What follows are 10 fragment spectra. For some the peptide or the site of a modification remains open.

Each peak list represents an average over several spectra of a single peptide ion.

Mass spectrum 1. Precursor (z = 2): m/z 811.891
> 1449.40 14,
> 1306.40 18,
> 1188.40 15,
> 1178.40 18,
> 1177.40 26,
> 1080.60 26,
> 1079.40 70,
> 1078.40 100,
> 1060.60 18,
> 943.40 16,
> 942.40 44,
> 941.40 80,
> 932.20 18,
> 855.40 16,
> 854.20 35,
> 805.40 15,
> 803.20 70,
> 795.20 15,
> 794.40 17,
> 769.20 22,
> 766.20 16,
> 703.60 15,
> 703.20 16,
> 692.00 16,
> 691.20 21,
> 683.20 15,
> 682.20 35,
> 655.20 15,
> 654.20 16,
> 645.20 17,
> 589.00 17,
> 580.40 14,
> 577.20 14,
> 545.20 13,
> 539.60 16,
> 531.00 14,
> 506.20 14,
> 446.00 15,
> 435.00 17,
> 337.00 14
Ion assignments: 435.00 y(3); 446.00 b(4); 506.20 y(4); 539.60 y(9)^2; 545.20 b(5); 577.20 y(5); 589.00 y(10)^2; 654.20 a(6) or y(11)^2; 682.20 b(6); 683.20 b(6) isotope; 691.20 y(6); 703.20 y(12)^2; 769.20 b(7); 803.20 precursor-18^2; 854.20 y(7); 932.20 b(8); 941.40 y(8); 942.40 y(8) isotope; 1078.40 y(9); 1079.40 y(9) isotope; 1177.40 y(10); 1178.40 y(10) isotope; 1188.40 b(11); 1306.40 y(11)
Rank 1: GC[+57.0215]VEVHSYNAAFIR
Reliability: 99%
Elemental formula: C71H107N21O21S

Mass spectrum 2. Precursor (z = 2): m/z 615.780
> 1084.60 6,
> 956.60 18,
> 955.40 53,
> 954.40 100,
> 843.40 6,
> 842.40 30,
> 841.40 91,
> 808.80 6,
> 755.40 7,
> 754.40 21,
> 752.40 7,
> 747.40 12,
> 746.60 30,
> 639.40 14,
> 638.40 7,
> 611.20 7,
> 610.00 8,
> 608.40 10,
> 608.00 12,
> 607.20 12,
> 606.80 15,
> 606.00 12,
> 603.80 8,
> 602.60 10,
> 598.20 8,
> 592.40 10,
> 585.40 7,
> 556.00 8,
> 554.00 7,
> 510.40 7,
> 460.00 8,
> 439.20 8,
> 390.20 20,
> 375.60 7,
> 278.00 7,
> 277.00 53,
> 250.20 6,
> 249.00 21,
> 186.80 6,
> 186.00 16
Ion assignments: 249.00 a(2); 277.00 b(2); 390.20 b(3); 439.20 y(3); 510.40 y(4); 592.40 b(5); 606.80 precursor-18^2; 639.40 y(5); 754.40 y(6); 755.40 y(6) isotope; 841.40 y(7); 842.40 y(7) isotope; 954.40 y(8); 1084.60 b(9)
Rank 1: FEISDEAYEK
Reliability: 99%
Elemental formula: C55H79N11O21

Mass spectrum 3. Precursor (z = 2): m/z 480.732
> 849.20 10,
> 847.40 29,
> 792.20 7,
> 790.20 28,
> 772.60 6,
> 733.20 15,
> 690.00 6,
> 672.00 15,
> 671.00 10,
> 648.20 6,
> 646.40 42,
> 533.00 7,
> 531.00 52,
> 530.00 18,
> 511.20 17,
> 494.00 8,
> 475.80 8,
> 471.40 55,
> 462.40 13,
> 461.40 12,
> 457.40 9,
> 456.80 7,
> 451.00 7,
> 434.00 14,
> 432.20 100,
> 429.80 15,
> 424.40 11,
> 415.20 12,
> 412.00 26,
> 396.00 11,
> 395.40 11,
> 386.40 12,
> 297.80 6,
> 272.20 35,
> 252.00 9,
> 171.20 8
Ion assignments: 171.20 b(2); 272.20 y(2); 396.00 y(7)^2; 412.00 b(5)-18; 415.20 y(3)-17 or y(8)-18^2; 424.40 y(8)^2; 432.20 y(3); 471.40 precursor-18^2; 511.20 b(6)-18; 531.00 y(4); 646.40 y(5); 733.20 y(6); 790.20 y(7); 847.40 y(8)
Rank 1: LGGSDVC[+57.0215]PR
Reliability: 99%
Elemental formula: C38H65N13O14S

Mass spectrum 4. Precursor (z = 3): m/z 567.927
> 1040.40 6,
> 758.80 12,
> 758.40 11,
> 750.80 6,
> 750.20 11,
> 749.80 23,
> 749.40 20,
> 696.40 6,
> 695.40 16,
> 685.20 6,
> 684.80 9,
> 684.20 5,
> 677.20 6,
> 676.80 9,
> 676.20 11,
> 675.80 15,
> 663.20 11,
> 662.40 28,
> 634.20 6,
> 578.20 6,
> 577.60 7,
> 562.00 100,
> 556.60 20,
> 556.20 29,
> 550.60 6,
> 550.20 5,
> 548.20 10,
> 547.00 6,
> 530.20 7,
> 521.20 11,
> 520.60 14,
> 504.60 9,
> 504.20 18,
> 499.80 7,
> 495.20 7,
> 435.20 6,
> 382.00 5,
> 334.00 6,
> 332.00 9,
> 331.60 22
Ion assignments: 332.00 y(6)^2; 334.00 b(3); 435.20 b(4); 504.20 y(9)^2; 521.20 b(9)^2; 530.20 b(5)-18; 548.20 b(5) or y(5)-17; 562.00 precursor-18^3; 634.20 y(11)^2; 662.40 y(6); 684.80 y(12)^2; 695.40 b(6); 696.40 b(6) isotope; 749.40 y(13)-18^2; 758.80 y(13)^2; 1040.40 b(9)
Rank 1: DAFTLFDETPTGEMK
Reliability: 99%
Elemental formula: C75H112N16O27S

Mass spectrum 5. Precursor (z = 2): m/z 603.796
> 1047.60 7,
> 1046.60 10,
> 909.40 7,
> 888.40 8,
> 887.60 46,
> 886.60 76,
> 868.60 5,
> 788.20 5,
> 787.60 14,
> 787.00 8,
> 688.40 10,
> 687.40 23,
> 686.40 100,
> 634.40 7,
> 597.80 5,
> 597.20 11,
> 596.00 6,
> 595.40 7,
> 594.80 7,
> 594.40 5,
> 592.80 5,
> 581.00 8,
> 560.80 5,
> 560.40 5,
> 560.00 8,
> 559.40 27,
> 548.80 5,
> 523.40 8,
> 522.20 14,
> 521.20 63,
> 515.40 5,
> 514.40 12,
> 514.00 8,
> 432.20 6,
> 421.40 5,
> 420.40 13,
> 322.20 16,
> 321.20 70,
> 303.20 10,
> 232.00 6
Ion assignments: 303.20 y(3)-18; 321.20 y(3); 420.40 y(4); 421.40 y(4) isotope; 521.20 y(5); 522.20 y(5) isotope; 594.80 precursor-18^2; 634.40 y(6); 686.40 b(6); 687.40 b(6) isotope; 787.60 b(7); 868.60 b(8)-18; 886.60 b(8); 887.60 b(8) isotope; 909.40 y(8); 1046.60 b(9); 1047.60 b(9) isotope
Rank 1: LLADC[+57.0215]ITVC[+57.0215]AA
Reliability: 99%
Elemental formula: C50H87N13O17S2

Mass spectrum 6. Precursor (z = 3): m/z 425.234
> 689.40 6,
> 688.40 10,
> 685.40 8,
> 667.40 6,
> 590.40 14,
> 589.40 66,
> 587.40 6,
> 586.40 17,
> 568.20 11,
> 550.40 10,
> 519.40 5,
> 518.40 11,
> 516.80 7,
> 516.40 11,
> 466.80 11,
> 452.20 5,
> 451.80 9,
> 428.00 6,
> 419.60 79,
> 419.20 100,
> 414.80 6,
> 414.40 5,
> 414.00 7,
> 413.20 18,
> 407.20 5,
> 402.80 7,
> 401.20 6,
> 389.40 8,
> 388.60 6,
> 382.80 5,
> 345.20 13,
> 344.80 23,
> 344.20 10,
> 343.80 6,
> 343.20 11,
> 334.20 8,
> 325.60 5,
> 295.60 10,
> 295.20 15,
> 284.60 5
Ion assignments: 295.20 y(5)^2; 343.20 b(6)^2; 344.80 y(6)^2; 389.40 y(3); 419.20 precursor-18^3; 451.80 y(8)^2; 516.40 y(9)^2; 518.40 y(4); 519.40 y(4) isotope; 586.40 b(5); 587.40 b(5) isotope; 589.40 y(5); 590.40 y(5) isotope; 667.40 b(6)-18; 685.40 b(6); 688.40 y(6)
Rank 1: EIETLVAEIEK
Reliability: 99%
Elemental formula: C56H96N12O21

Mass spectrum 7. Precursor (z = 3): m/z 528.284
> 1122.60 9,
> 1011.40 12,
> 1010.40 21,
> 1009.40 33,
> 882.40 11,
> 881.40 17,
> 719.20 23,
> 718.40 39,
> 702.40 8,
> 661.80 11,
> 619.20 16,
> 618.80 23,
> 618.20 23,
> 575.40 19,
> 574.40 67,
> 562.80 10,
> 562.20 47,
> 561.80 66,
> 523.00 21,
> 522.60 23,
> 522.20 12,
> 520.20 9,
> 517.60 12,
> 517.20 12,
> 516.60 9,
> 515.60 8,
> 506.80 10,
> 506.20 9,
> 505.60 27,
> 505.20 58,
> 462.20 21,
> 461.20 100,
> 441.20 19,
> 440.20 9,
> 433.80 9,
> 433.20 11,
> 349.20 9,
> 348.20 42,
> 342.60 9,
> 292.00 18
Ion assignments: 441.20 b(9)^2; 461.20 y(4); 462.20 y(4) isotope; 505.20 b(10)^2; 522.60 precursor-18^3; 561.80 b(11)^2; 574.40 y(5); 575.40 y(5) isotope; 618.80 b(12)^2; 702.40 y(6); 718.40 y(14)^2; 881.40 b(9); 882.40 b(9) isotope; 1009.40 b(10); 1010.40 b(10) isotope; 1122.60 b(11)
Rank 1: M[+15.9949]AVPAAPNLQLNTAR
Reliability: 90%
Elemental formula: C67H115N21O21S
Protein's organism: Danio rerio

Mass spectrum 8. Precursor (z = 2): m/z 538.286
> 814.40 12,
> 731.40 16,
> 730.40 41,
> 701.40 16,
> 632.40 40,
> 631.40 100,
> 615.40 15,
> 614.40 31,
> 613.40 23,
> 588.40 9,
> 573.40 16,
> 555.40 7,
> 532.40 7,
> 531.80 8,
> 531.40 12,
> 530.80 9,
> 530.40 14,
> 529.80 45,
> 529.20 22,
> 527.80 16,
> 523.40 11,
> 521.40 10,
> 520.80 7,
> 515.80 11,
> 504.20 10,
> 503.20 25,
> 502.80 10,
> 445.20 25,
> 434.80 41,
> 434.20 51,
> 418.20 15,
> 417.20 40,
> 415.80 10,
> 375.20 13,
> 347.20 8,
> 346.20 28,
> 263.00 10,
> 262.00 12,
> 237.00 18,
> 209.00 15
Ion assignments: 209.00 b(2); 262.00 y(2); 346.20 b(3); 375.20 y(3); 434.20 y(7)^2; 445.20 b(4); 503.20 y(4); 504.20 y(4) isotope; 529.20 precursor-18^2; 555.40 b(5)-18; 573.40 b(5); 613.40 y(5)-18; 631.40 y(5); 632.40 y(5) isotope; 701.40 b(6); 730.40 y(6); 731.40 y(6) isotope; 814.40 b(7)
Rank 1: Q[-17.0265]PHVQQISR
Reliability: 99%
Elemental formula: C46H74N16O14

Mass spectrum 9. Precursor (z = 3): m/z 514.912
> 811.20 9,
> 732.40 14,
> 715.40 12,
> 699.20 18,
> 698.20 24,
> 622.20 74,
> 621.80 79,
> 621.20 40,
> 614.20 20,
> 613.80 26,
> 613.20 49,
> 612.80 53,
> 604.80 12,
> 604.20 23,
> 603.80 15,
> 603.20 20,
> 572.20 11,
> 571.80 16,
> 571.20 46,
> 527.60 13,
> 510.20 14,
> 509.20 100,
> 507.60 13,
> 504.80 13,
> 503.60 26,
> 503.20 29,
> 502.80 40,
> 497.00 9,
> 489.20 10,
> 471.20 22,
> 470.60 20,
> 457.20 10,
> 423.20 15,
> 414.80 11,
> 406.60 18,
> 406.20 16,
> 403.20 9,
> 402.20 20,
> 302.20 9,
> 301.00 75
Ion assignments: 301.00 y(3); 402.20 y(4); 406.60 b(7)^2; 423.20 y(8)^2; 470.60 b(8)^2; 489.20 y(5); 527.60 b(9)^2; 571.20 b(10)^2; 603.20 y(6); 612.80 b(11)-18^2; 621.80 b(11)^2; 698.20 b(6); 732.40 y(7); 811.20 b(7)
Rank 1: HC[+57.0215]LDTALENSTPGK
Reliability: 99%
Elemental formula: C63H103N19O24S

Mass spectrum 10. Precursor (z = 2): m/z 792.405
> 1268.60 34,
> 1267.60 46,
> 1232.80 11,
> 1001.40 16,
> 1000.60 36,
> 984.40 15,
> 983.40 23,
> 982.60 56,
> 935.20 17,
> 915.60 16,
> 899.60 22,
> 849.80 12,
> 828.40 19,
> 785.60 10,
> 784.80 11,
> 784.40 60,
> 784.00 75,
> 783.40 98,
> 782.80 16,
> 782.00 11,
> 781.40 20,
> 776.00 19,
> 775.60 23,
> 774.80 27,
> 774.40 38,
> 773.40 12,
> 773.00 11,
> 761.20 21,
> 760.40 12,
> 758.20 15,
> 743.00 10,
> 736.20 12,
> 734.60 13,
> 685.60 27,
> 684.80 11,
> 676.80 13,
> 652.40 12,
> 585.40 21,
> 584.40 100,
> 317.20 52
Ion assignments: 317.20 y(3); 584.40 y(6); 585.40 y(6) isotope; 652.40 b(6)-18; 685.60 y(7); 781.40 b(7)-17; 783.40 precursor-18^2; 899.60 b(8); 982.60 b(9)-18; 983.40 b(9)-18 isotope; 1000.60 b(9); 1001.40 b(9) isotope; 1267.60 b(12); 1268.60 b(12) isotope
Rank 1: Q[-17.0265]LQSTEQTTPAVAAR
Reliability: 60%
Alternative assignments: another sequence or form 40%

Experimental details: This one is from Danio rerio. Fragmentation | CID. The fragment scans are low resolution (about ±0.5 m/z).